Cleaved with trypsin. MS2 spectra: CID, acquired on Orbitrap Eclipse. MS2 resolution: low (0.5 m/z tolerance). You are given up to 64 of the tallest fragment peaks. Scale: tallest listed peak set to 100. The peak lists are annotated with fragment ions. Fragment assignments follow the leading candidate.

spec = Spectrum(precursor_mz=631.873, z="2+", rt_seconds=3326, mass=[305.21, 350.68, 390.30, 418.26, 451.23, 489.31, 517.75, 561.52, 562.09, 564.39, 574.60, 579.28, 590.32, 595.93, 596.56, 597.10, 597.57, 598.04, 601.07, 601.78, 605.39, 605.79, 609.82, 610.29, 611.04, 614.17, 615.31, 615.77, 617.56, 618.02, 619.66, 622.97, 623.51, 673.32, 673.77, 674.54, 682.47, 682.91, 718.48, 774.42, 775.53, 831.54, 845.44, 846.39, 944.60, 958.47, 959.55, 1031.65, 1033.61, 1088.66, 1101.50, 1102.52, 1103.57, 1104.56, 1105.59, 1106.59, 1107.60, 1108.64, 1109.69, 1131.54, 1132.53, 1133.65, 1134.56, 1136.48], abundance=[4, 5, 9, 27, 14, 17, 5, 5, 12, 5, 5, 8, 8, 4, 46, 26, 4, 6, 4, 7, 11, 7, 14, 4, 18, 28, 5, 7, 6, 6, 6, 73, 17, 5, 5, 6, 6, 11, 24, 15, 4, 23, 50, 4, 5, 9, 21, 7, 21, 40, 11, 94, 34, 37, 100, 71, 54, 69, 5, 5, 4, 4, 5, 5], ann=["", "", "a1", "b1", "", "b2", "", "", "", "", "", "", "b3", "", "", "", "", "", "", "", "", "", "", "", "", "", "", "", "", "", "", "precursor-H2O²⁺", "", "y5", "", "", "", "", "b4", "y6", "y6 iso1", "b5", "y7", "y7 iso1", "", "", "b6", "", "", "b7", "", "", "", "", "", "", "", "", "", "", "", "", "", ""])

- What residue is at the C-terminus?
  The residue is arginine (R).

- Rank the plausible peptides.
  {"[+304.2071]-LATQLQER": "very high"}